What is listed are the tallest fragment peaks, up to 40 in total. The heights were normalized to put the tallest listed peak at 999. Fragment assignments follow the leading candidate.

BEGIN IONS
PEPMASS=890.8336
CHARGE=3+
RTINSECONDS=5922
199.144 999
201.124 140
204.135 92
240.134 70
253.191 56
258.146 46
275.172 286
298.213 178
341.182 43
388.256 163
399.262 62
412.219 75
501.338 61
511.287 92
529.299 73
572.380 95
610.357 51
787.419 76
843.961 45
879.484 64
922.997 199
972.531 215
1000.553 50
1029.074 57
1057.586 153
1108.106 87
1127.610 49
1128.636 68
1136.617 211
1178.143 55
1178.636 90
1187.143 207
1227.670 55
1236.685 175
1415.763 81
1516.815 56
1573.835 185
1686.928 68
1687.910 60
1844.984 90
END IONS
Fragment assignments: 199.144 -> b2+ | 201.124 -> int. VT | 204.135 -> y2+ | 258.146 -> y3-NH3+ | 275.172 -> y3+ | 298.213 -> b3+ | 388.256 -> y4+ | 399.262 -> b4+ | 501.338 -> y5+ | 572.380 -> y6+ | 787.419 -> y15++ | 843.961 -> y16++ | 879.484 -> y17++ | 922.997 -> y18++ | 972.531 -> y19++ | 1000.553 -> y9+ | 1029.074 -> y20++ | 1057.586 -> y21++ | 1108.106 -> y22++ | 1127.610 -> y23-H2O++ | 1136.617 -> y23++ | 1178.143 -> y24-H2O++ | 1178.636 -> y24-NH3++ | 1187.143 -> y24++ | 1227.670 -> y25-H2O++ | 1236.685 -> y25++ | 1415.763 -> y13+ | 1516.815 -> y14+ | 1573.835 -> y15+ | 1686.928 -> y16+ | 1844.984 -> y18+
Proposed sequence: VVVTGTGLVSALGTGTEKNWQALIAGK
Confidence: 99%
Mass error: +1.4 ppm
Share of listed intensity explained: 88%
Bonds covered: 19 of 26
Taxon: Myxococcus xanthus

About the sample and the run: The sample material stems from Myxococcus xanthus DK 1622. The digestion used trypsin. Note that the instrument was Q Exactive.